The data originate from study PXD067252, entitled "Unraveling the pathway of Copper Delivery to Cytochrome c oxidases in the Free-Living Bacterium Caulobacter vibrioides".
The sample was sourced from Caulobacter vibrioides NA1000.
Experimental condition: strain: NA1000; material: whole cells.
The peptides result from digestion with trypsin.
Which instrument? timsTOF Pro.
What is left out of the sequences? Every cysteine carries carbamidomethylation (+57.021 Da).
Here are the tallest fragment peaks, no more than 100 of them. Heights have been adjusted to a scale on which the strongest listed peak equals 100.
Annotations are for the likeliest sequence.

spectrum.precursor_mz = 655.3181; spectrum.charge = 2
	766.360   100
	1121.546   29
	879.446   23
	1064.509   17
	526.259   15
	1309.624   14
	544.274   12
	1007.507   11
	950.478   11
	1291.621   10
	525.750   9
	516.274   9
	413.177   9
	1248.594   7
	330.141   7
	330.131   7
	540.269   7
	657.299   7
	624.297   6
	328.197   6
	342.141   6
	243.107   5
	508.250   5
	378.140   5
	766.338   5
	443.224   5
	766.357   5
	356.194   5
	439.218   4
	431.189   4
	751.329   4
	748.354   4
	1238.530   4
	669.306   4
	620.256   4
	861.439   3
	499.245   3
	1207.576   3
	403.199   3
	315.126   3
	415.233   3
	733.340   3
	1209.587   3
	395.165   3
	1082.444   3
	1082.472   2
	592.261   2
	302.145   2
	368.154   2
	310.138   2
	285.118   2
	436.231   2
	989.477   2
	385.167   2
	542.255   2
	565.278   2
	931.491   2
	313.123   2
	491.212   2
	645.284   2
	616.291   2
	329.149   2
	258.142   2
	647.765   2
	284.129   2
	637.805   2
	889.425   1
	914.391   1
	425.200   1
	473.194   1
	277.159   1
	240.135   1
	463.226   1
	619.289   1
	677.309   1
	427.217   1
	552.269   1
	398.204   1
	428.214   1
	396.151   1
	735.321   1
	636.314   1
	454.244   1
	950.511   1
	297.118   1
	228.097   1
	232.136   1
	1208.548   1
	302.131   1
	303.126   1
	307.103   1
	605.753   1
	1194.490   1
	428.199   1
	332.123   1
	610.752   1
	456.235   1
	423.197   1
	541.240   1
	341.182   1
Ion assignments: 228.097 = b3-18 | 243.107 = internal-GGGA | 258.142 = y2-18 | 285.118 = b4-18 | 303.126 = b4 | 342.141 = b5-18 | 413.177 = b6-18 | 431.189 = b6 | 439.218 = y3 | 491.212 = internal-PETY | 516.274 = a7 | 526.259 = b7-18 | 540.269 = y4 | 544.274 = b7 | 552.269 = y11-18^2 | 620.256 = internal-PETYE | 669.306 = y5 | 748.354 = y6-18 | 766.360 = y6 | 861.439 = y7-18 | 879.446 = y7 | 950.478 = y8 | 989.477 = y9-18 | 1007.507 = y9 | 1064.509 = y10 | 1121.546 = y11 | 1309.624 = p
Hits: {"TSGGGALPETYEK": 0.99}
Modifications: none; Theoretical neutral mass: 1308.6198 Da; Explained intensity: 61%; Organism: Caulobacter vibrioides; Order not fixed by the main ion series: T1-S2, Y11-K13